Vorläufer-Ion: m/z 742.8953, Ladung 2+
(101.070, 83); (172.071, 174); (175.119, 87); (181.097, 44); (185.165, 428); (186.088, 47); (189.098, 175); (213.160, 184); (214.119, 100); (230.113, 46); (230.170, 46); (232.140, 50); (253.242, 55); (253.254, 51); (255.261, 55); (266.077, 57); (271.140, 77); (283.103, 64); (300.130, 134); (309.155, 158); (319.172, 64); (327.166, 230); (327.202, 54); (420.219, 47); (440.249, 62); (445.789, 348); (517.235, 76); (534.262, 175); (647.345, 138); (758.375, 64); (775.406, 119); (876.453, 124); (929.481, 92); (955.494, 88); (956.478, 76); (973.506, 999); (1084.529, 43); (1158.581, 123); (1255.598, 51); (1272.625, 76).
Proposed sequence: IVNGQPTQINTSGR [secure, 99%]
Modified residues: none
Chemical formula: C61H105N21O22
Theoretical neutral mass: 1483.7743 Da
Precursor error: +1.2 ppm
Backbone bonds with an ion: 11 of 13
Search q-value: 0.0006
From protein: Hemicentin (MGAL_10B047027, A0A8B6FU41)
Taxon: Mytilus galloprovincialis
Observed mass: 1483.776 Da
Stretches of unproven order: I1-V2, G4-Q5
Explained peaks: y9+ = 973.506 | a2+ = 185.165 | internal QPT = 327.166 | b2+ = 213.160 | y5+ = 534.262 | internal NG = 172.071 | internal QPT-H2O = 309.155 | y6+ = 647.345 | internal NGQ = 300.130 | y8+ = 876.453 | y11+ = 1158.581 | y7+ = 775.406 | internal VN = 214.119 | y9-H2O+ = 955.494 | y1+ = 175.119 | Imm-Q = 101.070 | internal VNG = 271.140 | y5-NH3+ = 517.235 | y12+ = 1272.625 | y9-NH3+ = 956.478 | y7-NH3+ = 758.375 | y3+ = 319.172 | internal PTQI = 440.249 | b3+ = 327.202 | y12-NH3+ = 1255.598 | y2+ = 232.140 | internal GQ = 186.088 | y4+ = 420.219 | internal TQ = 230.113 | y10-NH3+ = 1084.529

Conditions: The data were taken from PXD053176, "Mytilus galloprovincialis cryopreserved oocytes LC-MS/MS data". The sample derives from Mytilus galloprovincialis. The study tests how two cryoprotectants, dimethyl sulfoxide and ethylene glycol, affect Mediterranean mussel oocytes, either alone with flash freezing or followed by monitored slow freezing, against seawater controls. Oocytes from four females were split into five treatments. The 20 samples were TMT-labelled and pooled, so each run holds a mix of conditions. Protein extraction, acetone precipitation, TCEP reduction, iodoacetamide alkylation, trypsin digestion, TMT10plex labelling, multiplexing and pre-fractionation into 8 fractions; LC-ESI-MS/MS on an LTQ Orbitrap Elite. Experimental condition: material: oocytes; multiplexed conditions: seawater control, DMSO 1.5 M, ethylene glycol 1.5 M, each cryoprotectant with flash freezing or monitored slow freezing; fraction: 3. Protease for the digest: trypsin. Tandem mass spectra were obtained on LTQ Orbitrap Elite.